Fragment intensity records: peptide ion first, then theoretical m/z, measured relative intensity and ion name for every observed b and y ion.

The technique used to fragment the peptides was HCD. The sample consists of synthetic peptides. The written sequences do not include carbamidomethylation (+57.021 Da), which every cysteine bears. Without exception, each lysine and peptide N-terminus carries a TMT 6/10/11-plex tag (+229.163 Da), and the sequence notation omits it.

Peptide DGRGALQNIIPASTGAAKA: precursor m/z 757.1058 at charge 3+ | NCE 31
345.197   182 (b(1))
447.313   68 (y(2))
464.264   23 (b(7)^2)
501.793   205 (y(9)^2)
518.350   68 (y(3))
521.286   250 (b(8)^2)
558.335   23 (y(10)^2)
577.828   727 (b(9)^2)
589.387   45 (y(4))
634.370   1000 (b(10)^2)
646.409   91 (y(5))
682.896   23 (b(11)^2)
718.415   68 (b(12)^2)
747.456   68 (y(6))
761.931   23 (b(13)^2)
834.488   91 (y(7))
905.525   45 (y(8))
963.060   91 (y(18)^2)
1002.578   500 (y(9))
1115.662   45 (y(10))
1154.648   23 (b(9))
1267.732   68 (b(10))

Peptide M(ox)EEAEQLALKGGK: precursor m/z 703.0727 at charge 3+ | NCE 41
376.276   170 (y(1))
377.206   60 (b(1))
424.292   180 (y(4)^2)
433.297   190 (y(2))
480.834   220 (y(5)^2)
490.319   1000 (y(3))
506.248   40 (b(2))
516.352   300 (y(6)^2)
572.895   190 (y(7)^2)
635.291   90 (b(3))
636.924   150 (y(8)^2)
701.445   120 (y(9)^2)
706.328   70 (b(4))
736.964   190 (y(10)^2)
801.485   140 (y(11)^2)
835.370   110 (b(5))
847.577   360 (y(4))
866.006   240 (y(12)^2)
960.661   250 (y(5))
963.429   110 (b(6))
1031.698   290 (y(6))
1076.513   30 (b(7))
1144.782   110 (y(7))
1147.550   40 (b(8))
1272.840   40 (y(8))
1401.883   40 (y(9))

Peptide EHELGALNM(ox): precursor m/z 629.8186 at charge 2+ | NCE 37
166.053   220 (y(1))
280.096   260 (y(2))
359.213   150 (b(1))
369.703   150 (b(4)^2)
393.180   20 (y(3))
398.214   1000 (b(5)^2)
433.732   390 (b(6)^2)
490.274   20 (b(7)^2)
496.272   350 (b(2))
625.314   600 (b(3))
738.398   260 (b(4))
795.420   560 (b(5))
866.457   590 (b(6))
979.541   100 (b(7))
1093.584   50 (b(8))

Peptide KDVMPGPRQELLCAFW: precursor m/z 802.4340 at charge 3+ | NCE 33
205.097   977 (y(1))
294.218   23 (b(1)^2)
351.731   586 (b(2)^2)
352.166   793 (y(2))
401.265   253 (b(3)^2)
423.203   11 (y(3))
466.786   425 (b(4)^2)
515.312   23 (b(5)^2)
543.823   34 (b(6)^2)
583.233   11 (y(4))
587.428   46 (b(1))
670.400   46 (b(8)^2)
702.455   195 (b(2))
798.950   218 (b(10)^2)
801.523   57 (b(3))
855.492   276 (b(11)^2)
912.034   483 (b(12)^2)
932.564   126 (b(4))
992.050   529 (b(13)^2)
1027.568   1000 (b(14)^2)
1101.102   379 (b(15)^2)
1376.678   11 (y(11))
1473.731   69 (y(12))
1703.840   23 (y(14))

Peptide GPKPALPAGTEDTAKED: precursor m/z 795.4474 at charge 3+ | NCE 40
287.192   130 (b(1))
371.255   270 (b(3)^2)
384.244   20 (b(2))
419.781   70 (b(4)^2)
455.300   1000 (b(5)^2)
511.842   640 (b(6)^2)
560.368   40 (b(7)^2)
595.887   90 (b(8)^2)
620.345   170 (y(3))
624.397   60 (b(9)^2)
674.921   30 (b(10)^2)
681.833   20 (y(11)^2)
691.382   130 (y(4))
739.443   20 (b(11)^2)
741.502   150 (b(3))
792.430   230 (y(5))
796.956   60 (b(12)^2)
838.555   50 (b(4))
847.480   20 (b(13)^2)
907.457   110 (y(6))
909.592   150 (b(5))
1022.676   110 (b(6))
1036.500   50 (y(7))
1137.547   30 (y(8))
1190.766   10 (b(8))
1194.569   90 (y(9))
1265.606   60 (y(10))
1362.659   130 (y(11))
1475.743   10 (y(12))
1643.833   20 (y(14))

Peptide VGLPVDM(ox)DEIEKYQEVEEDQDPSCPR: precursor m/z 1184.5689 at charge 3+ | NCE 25
272.172   40 (y(2))
329.239   80 (b(1))
386.260   30 (b(2))
432.202   10 (y(3))
499.344   200 (b(3))
616.287   1000 (y(5))
695.465   20 (b(5))
731.314   20 (y(6))
810.492   150 (b(6))
859.373   180 (y(7))
900.995   40 (b(12)^2)
974.400   40 (y(8))
982.526   40 (b(13)^2)
1046.555   30 (b(14)^2)
1054.991   60 (y(15)^2)
1072.555   60 (b(8))
1103.442   30 (y(9))
1111.077   50 (b(15)^2)
1119.513   20 (y(16)^2)
1160.611   40 (b(16)^2)
1176.055   20 (y(17)^2)
1225.132   40 (b(17)^2)
1232.485   30 (y(10))
1240.576   80 (y(18)^2)
1347.167   170 (b(19)^2)
1371.607   80 (y(20)^2)
1443.724   20 (b(11))
1468.710   480 (b(21)^2)
1527.181   80 (y(23)^2)
1612.234   30 (y(25)^2)

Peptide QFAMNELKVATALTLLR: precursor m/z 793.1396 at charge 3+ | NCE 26
175.119   710 (y(1))
288.203   53 (y(2))
358.229   631 (b(1))
401.287   53 (y(3))
502.335   53 (y(4))
505.297   211 (b(2))
576.334   211 (b(3))
615.419   105 (y(5))
657.937   211 (y(10)^2)
686.456   105 (y(6))
707.375   184 (b(4))
710.905   1000 (b(8)^2)
714.479   684 (y(11)^2)
760.439   658 (b(9)^2)
779.000   53 (y(12)^2)
795.958   553 (b(10)^2)
821.418   105 (b(5))
836.022   132 (y(13)^2)
846.481   263 (b(11)^2)
858.541   605 (y(8))
882.000   368 (b(12)^2)
901.542   263 (y(14)^2)
937.061   421 (y(15)^2)
938.542   342 (b(13)^2)
950.460   421 (b(6))
957.609   421 (y(9))
989.066   500 (b(14)^2)
1010.595   842 (y(16)^2)
1045.608   158 (b(15)^2)
1063.544   132 (b(7))
1102.150   474 (b(16)^2)
1314.867   105 (y(10))

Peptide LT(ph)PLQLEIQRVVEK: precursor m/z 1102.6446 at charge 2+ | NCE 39
343.254   540 (b(1))
376.276   500 (y(1))
505.318   130 (y(2))
524.268   160 (b(2))
550.853   40 (y(7)^2)
604.387   130 (y(3))
671.916   60 (y(9)^2)
703.455   100 (y(4))
735.946   70 (y(10)^2)
841.014   1000 (y(12)^2)
859.556   70 (y(5))
987.615   80 (y(6))
1100.699   130 (y(7))
1229.741   70 (y(8))
1342.826   150 (y(9))
1470.884   60 (y(10))
1681.021   920 (y(12))